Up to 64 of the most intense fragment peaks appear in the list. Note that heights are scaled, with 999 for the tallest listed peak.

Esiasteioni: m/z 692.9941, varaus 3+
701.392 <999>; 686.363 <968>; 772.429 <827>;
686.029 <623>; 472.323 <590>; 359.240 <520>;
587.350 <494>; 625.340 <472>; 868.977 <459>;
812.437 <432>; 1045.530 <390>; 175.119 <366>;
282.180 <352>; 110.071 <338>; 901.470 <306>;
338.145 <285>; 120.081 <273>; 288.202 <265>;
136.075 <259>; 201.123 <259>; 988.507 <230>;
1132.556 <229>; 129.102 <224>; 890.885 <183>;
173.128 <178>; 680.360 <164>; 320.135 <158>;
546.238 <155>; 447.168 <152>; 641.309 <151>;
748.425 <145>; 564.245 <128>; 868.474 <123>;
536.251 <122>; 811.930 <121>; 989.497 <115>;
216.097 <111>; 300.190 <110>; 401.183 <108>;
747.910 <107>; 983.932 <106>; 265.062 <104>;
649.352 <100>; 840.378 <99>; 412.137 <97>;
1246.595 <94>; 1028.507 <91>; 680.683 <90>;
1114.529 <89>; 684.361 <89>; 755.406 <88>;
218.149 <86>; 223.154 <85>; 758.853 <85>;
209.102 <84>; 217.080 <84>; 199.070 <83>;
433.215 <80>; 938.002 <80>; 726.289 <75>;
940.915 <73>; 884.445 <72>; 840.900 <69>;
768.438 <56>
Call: C(+57.02)VFYFLN(+0.98)SGSEANDLALR
Confidence in the match: 95%
Other candidates: -
Molecular formula: C92H137N23O30S; Error: -0.9 ppm; Share of listed intensity explained: 43%; Cleavages seen: 11 of 17; Protein: 5-phosphohydroxy-L-lysine phospho-lyase (PHYKPL, Q8IUZ5); Precursor neutral mass: 2075.960 Da
Assignments:
| m/z | ion |
|---|---|
| 120.081 | immonium F |
| 136.075 | immonium Y |
| 175.119 | y1 |
| 199.070 | int SE-H2O |
| 217.080 | int SE |
| 288.202 | y2 |
| 359.240 | y3 |
| 472.323 | y4 |
| 587.350 | y5 |
| 684.361 | y6-NH3 |
| 701.392 | y6 |
| 755.406 | y7-NH3 |
| 772.429 | y7 |
| 884.445 | y8-NH3 |
| 901.470 | y8 |
| 988.507 | y9 |
| 1028.507 | y10-NH3 |
| 1045.530 | y10 |
| 1132.556 | y11 |

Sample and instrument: The sample derives from Homo sapiens. The method of fragmentation was HCD.